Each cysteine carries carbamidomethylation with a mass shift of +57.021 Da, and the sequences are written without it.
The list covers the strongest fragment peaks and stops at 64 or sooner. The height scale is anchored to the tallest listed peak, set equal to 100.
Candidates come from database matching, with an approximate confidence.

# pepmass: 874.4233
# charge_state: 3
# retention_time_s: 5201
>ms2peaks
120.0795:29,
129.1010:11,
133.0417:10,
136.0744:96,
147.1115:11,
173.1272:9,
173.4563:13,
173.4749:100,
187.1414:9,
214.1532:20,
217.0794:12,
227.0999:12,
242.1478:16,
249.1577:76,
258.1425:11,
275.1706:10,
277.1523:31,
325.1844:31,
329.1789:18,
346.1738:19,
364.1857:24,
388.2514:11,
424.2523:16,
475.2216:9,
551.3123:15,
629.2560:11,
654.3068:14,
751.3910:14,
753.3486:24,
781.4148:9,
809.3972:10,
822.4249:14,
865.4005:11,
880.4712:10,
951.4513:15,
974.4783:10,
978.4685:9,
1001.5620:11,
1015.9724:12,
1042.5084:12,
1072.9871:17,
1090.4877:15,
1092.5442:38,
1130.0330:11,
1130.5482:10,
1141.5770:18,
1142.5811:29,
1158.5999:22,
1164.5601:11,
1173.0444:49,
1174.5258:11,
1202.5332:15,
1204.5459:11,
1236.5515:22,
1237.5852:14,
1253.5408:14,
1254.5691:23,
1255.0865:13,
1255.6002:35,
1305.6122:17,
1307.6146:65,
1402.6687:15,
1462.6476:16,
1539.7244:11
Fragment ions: 147.1115 -> y1, 275.1706 -> y2, 388.2514 -> y3, 551.3123 -> y4, 781.4148 -> y6, 880.4712 -> y7, 1092.5442 -> y9, 1255.6002 -> y10, 1402.6687 -> y11, 1539.7244 -> y12, 951.4513 -> y16++, 1015.9724 -> y17++, 1072.9871 -> y18++, 1173.0444 -> y20++, 1254.5691 -> y21++, 277.1523 -> b2, 364.1857 -> b3, 129.1010 -> y1-H2O, 258.1425 -> y2-NH3, 978.4685 -> y8-NH3, 1237.5852 -> y10-H2O, 1164.5601 -> y20-NH3++, 346.1738 -> b3-H2O, 1202.5332 -> b11-NH3, 249.1577 -> a2, 214.1532 -> LQ-CO internal, 242.1478 -> LQ internal, 120.0795 -> imm F, 136.0744 -> imm Y
Peptide matches:
  IYSLNEGYAAHFYPDVTEYLQK - 0.99
Modifications: none; Mass error: -0.2 ppm

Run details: This one is from Labeo rohita. Experimental condition: material: intestine tissue; treatment: vehicle (PBS injection); time: 48 hours post infection. Digest: trypsin. Instrument: Orbitrap Fusion (fragmentation by HCD).